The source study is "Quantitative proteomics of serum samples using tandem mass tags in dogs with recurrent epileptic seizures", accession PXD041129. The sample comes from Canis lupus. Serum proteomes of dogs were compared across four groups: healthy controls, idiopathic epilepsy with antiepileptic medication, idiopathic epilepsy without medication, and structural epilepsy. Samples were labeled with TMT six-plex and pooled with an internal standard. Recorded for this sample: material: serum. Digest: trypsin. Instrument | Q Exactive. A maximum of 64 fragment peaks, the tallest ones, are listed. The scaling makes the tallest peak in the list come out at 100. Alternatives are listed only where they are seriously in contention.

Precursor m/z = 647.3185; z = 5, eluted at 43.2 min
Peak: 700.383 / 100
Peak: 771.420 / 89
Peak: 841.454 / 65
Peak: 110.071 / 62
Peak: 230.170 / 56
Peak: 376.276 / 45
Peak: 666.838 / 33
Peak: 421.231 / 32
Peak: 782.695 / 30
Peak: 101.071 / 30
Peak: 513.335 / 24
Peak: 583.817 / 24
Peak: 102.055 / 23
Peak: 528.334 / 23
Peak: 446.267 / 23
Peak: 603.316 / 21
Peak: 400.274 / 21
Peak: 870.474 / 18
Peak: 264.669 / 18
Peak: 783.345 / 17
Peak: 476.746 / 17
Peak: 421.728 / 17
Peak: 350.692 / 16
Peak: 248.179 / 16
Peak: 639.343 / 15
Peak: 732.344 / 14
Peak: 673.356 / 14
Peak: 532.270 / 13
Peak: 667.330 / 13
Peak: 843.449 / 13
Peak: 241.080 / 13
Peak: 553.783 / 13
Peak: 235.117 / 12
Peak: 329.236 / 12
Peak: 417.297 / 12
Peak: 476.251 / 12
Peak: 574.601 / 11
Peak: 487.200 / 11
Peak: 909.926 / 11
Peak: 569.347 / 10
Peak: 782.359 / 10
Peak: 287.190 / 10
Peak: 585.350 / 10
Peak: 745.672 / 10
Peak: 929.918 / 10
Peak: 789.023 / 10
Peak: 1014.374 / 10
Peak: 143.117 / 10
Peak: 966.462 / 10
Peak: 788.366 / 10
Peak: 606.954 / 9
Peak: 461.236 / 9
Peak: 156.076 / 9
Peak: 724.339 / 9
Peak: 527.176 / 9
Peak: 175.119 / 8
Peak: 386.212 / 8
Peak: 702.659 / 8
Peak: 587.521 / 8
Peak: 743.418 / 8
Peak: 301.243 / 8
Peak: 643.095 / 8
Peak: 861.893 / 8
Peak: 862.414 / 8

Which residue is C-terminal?
Lysine, K.

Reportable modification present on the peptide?
The answer is yes: a TMT 6/10/11-plex tag on the N-terminus, carbamidomethylation on C23 and a TMT 6/10/11-plex tag on K25.

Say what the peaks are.
376.276: y(1)
513.335: y(2)
673.356: y(3)
841.454: y(5)
421.231: y(5)²⁺
553.783: y(7)²⁺
666.838: y(9)²⁺
724.339: y(10)²⁺
574.601: y(12)³⁺
909.926: y(13)²⁺
606.954: y(13)³⁺
702.659: y(16)³⁺
745.672: y(17)³⁺
788.366: y(18)³⁺
287.190: b(1)
400.274: b(2)
528.334: b(3)
585.350: b(4)
700.383: b(5)
771.420: b(6)
870.474: b(7)
476.746: y(6)-NH3²⁺
743.418: a(6)
235.117: internal PH
487.200: internal PHHD
101.071: immonium Q
102.055: immonium E
110.071: immonium H
230.170: whole tag

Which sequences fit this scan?
(tmt)-GLQGDAVQETDAPHHDPEHQPAC(cam)HK(tmt)
Estimated probability: 0.99

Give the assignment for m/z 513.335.
Ion: y(2). m/z: 513.335. Corresponds to the last 2 residues (HK), charge 1+.

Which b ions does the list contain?
b1, b2, b3, b4, b5, b6 and b7.

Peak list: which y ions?
y1, y2, y3, y5, y7, y9, y10, y12, y13, y16, y17 and y18.